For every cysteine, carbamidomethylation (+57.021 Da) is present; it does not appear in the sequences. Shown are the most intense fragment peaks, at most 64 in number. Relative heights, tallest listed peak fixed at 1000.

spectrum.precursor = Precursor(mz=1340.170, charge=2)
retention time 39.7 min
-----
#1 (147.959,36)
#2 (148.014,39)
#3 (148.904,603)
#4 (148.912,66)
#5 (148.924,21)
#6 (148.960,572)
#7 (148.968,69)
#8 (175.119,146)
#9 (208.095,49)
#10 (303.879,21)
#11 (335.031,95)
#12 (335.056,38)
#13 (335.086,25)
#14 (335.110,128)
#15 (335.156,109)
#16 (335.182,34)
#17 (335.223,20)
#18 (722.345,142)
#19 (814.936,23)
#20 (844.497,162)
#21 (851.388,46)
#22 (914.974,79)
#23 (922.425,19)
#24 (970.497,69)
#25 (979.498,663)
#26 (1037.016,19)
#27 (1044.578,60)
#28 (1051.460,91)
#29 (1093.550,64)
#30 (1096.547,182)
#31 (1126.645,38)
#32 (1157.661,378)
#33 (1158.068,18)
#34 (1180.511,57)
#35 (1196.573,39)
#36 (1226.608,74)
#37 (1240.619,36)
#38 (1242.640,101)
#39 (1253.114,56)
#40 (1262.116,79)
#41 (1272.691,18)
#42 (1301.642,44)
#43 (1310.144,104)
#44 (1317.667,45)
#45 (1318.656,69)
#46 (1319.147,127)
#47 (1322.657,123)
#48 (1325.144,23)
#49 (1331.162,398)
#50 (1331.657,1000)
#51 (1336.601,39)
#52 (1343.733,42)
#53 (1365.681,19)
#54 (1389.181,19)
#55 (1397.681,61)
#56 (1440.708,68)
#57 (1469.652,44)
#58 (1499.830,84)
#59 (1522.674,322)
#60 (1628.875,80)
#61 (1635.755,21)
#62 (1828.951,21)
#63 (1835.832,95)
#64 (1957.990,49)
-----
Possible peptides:
1. VQHELDEAEERADIAESQVNKLR [very high, 99%]
Molecular formula: C111H183N35O42
Monoisotopic mass: 2678.3260 Da
Bond coverage: 16 of 22
Measured neutral mass: 2678.325 Da
Order not shown by the fragments: V1-Q2, A15-E16, S17-K21
Matched peaks:
175.119,y1
722.345,b6
814.936,y14++
844.497,y7
851.388,b7
914.974,y16++
922.425,b8
970.497,y17-H2O++
979.498,y17++
1037.016,y18++
1044.578,y9
1051.460,b9
1093.550,y19++
1157.661,y10
1158.068,y20++
1180.511,b10
1196.573,b21++
1226.608,y21++
1253.114,b22++
1272.691,y11
1331.162,prec-H2O++
1331.657,prec-NH3++
1336.601,b11
1343.733,y12
1499.830,y13
1522.674,b13
1628.875,y14
1635.755,b14
1828.951,y16
1835.832,b16
1957.990,y17

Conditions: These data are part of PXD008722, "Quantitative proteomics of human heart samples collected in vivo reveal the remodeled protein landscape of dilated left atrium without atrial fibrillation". Material from Homo sapiens was analysed. Conditions of this sample: material: right atrium biopsy; clinical group: mitral valve regurgitation; fraction: 8. Digest: trypsin. Acquisition details: instrument Q Exactive, fragmentation HCD.